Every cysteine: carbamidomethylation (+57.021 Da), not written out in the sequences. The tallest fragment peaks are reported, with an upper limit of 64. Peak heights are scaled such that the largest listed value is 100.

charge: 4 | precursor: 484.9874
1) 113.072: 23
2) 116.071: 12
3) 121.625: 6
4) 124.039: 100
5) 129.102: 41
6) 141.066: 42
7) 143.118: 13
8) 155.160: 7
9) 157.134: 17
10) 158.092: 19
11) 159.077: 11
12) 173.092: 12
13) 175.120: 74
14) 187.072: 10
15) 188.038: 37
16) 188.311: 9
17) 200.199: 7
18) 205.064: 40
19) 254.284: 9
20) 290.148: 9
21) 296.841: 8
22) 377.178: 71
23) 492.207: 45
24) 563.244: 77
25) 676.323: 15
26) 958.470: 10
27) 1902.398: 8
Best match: GM(+15.99)ADKLDKDTAVLADSDR, 90%
PTMs: oxidation on M2; Elemental formula: C78H133N23O32S; Calculated mass: 1935.9208 Da; Mass error: -0.1 ppm; Bonds covered: 7 of 17; Protein match: Hypothetical outer membrane protein (H16_A2046, Q0KA25); Protein positions: 76-93; Measured neutral mass: 1935.920 Da; Order not shown by the fragments: G1-M2, A3-V12
Annotation: {"b2-CH4SO": 141.066, "y1-NH3": 158.092, "internal-AD-CO": 159.077, "internal-TA": 173.092, "y1": 175.120, "internal-AD": 187.072, "b2": 205.064, "y2": 290.148, "y3": 377.178, "y4": 492.207, "y5": 563.244, "y6": 676.323}

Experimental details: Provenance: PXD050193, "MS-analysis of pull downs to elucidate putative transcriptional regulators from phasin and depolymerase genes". The material is from Cupriavidus necator H16. Sample details: strain: Re2058/pCB113 (derived from H16); material: promoter pull-down eluate from crude protein extract; medium: mineral salts medium with canola oil and urea; treatment: promoter DNA pull-down. Proteolysis was carried out with trypsin. Spectra were acquired on Q Exactive HF. These are deconvoluted peaks, so an ion of higher charge, the precursor included, can appear at its 1+ m/z.